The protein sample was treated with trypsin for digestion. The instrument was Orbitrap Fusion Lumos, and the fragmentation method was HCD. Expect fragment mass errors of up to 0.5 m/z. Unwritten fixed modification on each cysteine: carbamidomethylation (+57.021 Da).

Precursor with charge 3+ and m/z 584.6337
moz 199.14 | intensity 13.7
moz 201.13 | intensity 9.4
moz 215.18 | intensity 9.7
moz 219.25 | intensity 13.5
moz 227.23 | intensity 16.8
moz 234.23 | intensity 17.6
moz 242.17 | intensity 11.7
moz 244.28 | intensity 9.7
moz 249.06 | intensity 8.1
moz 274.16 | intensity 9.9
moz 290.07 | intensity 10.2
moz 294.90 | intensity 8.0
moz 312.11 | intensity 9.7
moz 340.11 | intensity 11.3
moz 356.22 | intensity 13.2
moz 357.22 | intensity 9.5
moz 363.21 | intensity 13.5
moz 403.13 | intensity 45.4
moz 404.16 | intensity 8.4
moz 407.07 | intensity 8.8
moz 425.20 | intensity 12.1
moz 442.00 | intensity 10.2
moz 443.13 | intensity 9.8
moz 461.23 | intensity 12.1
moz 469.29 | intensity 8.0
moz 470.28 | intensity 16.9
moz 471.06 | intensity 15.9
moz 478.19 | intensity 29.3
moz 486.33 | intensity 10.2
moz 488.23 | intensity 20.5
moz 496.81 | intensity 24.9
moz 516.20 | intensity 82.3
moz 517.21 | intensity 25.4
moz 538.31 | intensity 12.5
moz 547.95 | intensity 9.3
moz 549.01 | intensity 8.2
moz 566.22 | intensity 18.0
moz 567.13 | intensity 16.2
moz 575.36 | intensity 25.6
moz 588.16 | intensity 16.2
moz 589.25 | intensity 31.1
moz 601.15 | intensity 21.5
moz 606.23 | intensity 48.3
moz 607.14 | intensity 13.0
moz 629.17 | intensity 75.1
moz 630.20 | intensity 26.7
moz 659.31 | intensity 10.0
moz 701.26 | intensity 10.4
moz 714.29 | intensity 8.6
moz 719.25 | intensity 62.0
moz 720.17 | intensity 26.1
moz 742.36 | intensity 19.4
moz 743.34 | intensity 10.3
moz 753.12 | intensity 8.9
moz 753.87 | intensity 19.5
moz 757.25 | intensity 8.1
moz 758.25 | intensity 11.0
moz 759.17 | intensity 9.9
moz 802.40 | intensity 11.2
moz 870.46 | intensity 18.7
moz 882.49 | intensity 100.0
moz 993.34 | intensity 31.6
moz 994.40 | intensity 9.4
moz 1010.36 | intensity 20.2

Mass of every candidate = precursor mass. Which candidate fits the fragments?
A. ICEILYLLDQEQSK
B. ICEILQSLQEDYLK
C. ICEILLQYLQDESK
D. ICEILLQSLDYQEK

Final answer: C, ICEILLQYLQDESK.

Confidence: high
Fragment matches:
- y2, 234.23
- b2, 274.16
- y3, 363.21
- b3, 403.13
- b3 isotope, 404.16
- y4, 478.19
- a4, 488.23
- b4, 516.20
- y5-NH3, 589.25
- y5, 606.23
- y5 isotope, 607.14
- b5 or b10-H2O++, 629.17
- y6-H2O, 701.26
- y6, 719.25
- y6 isotope, 720.17
- b6, 742.36
- b6 isotope, 743.34
- b7, 870.46
- y7, 882.49
- y8, 1010.36